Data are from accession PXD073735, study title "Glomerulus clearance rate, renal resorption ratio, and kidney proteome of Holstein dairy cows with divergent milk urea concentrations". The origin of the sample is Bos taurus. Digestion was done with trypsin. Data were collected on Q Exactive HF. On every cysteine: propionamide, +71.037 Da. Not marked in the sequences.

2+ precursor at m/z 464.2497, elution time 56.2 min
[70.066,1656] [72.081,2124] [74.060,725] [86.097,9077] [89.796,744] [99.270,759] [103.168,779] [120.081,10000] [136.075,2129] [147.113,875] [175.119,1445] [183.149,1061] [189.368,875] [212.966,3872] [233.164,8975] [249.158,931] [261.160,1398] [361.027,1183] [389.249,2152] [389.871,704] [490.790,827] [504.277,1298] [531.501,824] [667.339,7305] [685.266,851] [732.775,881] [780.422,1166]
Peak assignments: 74.060 immonium T; 86.097 immonium L/I; 120.081 immonium F; 136.075 immonium Y; 175.119 y(1); 233.164 a(2); 261.160 b(2); 389.249 y(3); 504.277 y(4); 667.339 y(5); 780.422 y(6)
Candidate: FLYDTLR (prob. 99%)
PTMs: none
Theoretical neutral mass: 926.4862 Da
Error: -1.4 ppm
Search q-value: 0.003
From protein: Sialate O-acetylesterase (SIAE, F1N0F2)
Protein positions: 341-347
Organism: Bos taurus
Stretches of unproven order: T5-L6